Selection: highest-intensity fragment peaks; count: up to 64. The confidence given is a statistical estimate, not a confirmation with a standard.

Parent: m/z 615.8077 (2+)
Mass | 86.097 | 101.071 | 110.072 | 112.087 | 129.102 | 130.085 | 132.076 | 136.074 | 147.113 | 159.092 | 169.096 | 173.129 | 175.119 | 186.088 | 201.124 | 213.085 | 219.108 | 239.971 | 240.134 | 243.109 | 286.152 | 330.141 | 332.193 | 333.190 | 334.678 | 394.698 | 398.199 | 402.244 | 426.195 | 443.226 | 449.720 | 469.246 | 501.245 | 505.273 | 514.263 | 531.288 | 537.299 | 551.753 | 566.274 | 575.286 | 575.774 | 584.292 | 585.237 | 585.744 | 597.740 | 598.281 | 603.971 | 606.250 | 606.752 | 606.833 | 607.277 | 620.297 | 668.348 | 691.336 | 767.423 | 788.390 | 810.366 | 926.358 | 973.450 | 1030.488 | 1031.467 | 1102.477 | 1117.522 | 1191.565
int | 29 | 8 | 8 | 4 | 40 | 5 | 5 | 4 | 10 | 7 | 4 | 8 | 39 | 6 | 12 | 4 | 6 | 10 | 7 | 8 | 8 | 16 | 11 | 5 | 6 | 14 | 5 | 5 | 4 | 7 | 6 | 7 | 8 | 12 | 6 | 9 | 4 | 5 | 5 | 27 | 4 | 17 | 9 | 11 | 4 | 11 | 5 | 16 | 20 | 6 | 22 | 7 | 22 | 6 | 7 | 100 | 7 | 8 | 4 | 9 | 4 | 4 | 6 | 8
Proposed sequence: LSGGQPADTQTR
Est. probability: 99%
PTMs: none
Monoisotopic mass: 1229.6000 Da
Mass error: +0.7 ppm
Share of listed intensity explained: 44%
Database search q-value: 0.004
Source protein: Small kinetochore-associated protein (KNSTRN, Q9Y448)
Position in protein: 95-106
Protein's organism: Homo sapiens
Order not fixed by the main ion series: G3-Q5, T9-T11
Peak labels:
ion	m/z
y7	788.390
y1	175.119
imm L/I	86.097
SGGQ internal	330.141
y7++	394.698
y4	505.273
b2	201.124
y10	1030.488
a2	173.129
GGQ internal	243.109
imm Q	101.071
b9-NH3	810.366
b3-H2O	240.134
b5	443.226
y5	620.297
y8-H2O++	449.720
y11	1117.522
y6	691.336
imm R-NH3	112.087
b5-NH3	426.195

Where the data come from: Species listed for the study: Homo sapiens and Mus musculus. Proteins were subjected to digestion with trypsin. Spectrometer: Q Exactive.